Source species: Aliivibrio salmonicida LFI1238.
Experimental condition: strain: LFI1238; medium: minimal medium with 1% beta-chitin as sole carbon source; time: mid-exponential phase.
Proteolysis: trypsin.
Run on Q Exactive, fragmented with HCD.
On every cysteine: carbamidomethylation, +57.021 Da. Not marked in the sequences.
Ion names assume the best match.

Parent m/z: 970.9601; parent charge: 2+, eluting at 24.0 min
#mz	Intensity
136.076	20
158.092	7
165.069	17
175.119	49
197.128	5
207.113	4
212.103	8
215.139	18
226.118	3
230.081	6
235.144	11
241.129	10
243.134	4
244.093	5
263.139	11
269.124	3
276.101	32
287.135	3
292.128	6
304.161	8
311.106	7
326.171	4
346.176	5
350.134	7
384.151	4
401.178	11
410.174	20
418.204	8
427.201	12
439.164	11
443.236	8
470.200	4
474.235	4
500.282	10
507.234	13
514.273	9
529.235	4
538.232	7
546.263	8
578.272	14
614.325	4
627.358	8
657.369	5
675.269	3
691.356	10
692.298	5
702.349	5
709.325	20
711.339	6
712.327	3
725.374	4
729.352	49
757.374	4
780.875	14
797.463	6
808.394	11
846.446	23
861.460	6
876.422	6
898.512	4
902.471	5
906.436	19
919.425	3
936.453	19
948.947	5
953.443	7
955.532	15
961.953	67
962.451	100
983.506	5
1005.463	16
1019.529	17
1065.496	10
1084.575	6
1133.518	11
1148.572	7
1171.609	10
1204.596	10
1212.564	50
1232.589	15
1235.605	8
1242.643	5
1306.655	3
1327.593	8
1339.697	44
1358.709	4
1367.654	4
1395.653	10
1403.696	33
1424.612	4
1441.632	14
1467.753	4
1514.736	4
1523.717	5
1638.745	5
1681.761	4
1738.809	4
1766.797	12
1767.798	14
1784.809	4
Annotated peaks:
- imm(Y), 136.08
- y1-NH3, 158.09
- y1, 175.12
- a2, 215.14
- internal-VY-CO, 235.14
- b2, 243.13
- internal-NE, 244.09
- internal-VY, 263.14
- y2-NH3, 287.14
- internal-YQ, 292.13
- y2, 304.16
- b3-H2O, 326.17
- y3-NH3, 401.18
- y3, 418.20
- b4, 500.28
- y4-NH3, 529.24
- y4, 546.26
- b5, 614.33
- y5-NH3, 692.30
- y5, 709.33
- b6-H2O, 711.34
- b6-NH3, 712.33
- b6, 729.35
- y6, 808.39
- b7, 876.42
- y14++, 906.44
- y7-NH3, 919.43
- y7, 936.45
- precursor-H2O++, 961.95
- precursor-NH3++, 962.45
- b8, 1005.46
- y8, 1065.50
- b9, 1133.52
- a10, 1204.60
- y9, 1212.56
- b10, 1232.59
- y10, 1327.59
- a11, 1367.65
- b11, 1395.65
- y11-NH3, 1424.61
- y11, 1441.63
- b12, 1523.72
- y13-NH3, 1681.76
- a14, 1738.81
- b14, 1766.80
- b14 isotope, 1767.80
Possible peptides: {"EITRNDFEQVYQNER": "99%"}
Modifications: none
Calculated mass: 1939.9024 Da
Precursor error: +1.7 ppm
Share of listed intensity explained: 58%
Bond coverage: 13 of 14
Species: Aliivibrio salmonicida
Neutral mass: 1939.906 Da
Order not shown by the fragments: T3-R4